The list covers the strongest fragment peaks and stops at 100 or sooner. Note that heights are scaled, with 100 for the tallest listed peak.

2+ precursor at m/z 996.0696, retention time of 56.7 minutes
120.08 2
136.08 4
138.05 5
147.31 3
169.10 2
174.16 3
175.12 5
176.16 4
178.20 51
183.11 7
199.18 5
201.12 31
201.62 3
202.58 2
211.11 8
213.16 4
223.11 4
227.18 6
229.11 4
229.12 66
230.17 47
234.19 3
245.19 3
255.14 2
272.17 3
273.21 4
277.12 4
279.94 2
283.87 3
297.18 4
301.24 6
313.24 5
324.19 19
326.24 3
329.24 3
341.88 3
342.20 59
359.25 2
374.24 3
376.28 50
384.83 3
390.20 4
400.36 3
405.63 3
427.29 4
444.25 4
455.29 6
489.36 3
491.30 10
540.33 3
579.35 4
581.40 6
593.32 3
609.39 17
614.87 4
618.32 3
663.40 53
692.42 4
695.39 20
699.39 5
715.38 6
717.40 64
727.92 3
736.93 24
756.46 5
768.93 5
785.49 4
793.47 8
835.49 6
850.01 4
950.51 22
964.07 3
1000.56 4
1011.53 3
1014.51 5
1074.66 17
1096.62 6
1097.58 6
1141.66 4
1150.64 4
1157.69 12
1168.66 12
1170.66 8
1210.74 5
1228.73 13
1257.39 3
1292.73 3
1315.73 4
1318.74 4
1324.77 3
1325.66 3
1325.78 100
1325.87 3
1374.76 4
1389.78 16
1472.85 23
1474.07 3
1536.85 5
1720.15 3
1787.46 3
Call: EVLLFPAM[Oxidation]K[TMT6plex]PEDK[TMT6plex] (confidence 0.99)
Chemical formula: C86[13C]8H153N17[15N]2O25S; Bond coverage: 9 of 12; Protein: Lysine--tRNA ligase (Kars1, Q99MN1); Position in protein: 564-576; Taxon: Mus musculus; Observed mass: 1990.125 Da
Peak identities: imm F = 120.08; a2 = 201.12; b2-H2O = 211.11; b2 = 229.12; cleaved tag = 230.17; b3-H2O = 324.19; int(VLL) = 326.24; b3 = 342.20; y1-NH3 = 359.25; int(LLF) = 374.24; y1 = 376.28; a4 = 427.29; b4 = 455.29; y2 = 491.30; y8-CH4SO++ = 663.40; y8++ = 695.39; y4-H2O = 699.39; y4 = 717.40; y9-CH4SO++ = 736.93; y9++ = 768.93; precursor-CH4SO++ = 964.07; y5 = 1074.66; y6-CH4SO = 1157.69; b9-CH4SO = 1210.74; y7-CH4SO = 1228.73; y7 = 1292.73; y8-CH4SO = 1325.78; y8 = 1389.78; y9-CH4SO = 1472.85; y9 = 1536.85

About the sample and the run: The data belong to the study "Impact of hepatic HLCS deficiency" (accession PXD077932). The sample was obtained from Mus musculus. Sample details: run type: fraction series; material: liver; genotype: Hlcs floxed; time: 24 h fasted; tmt mix: eGFP-injected control and iCre-injected Hlcs liver knockout; fraction: 3. Enzyme used for proteolysis: trypsin. Fragment spectra were generated by HCD and measured on Orbitrap Fusion Lumos.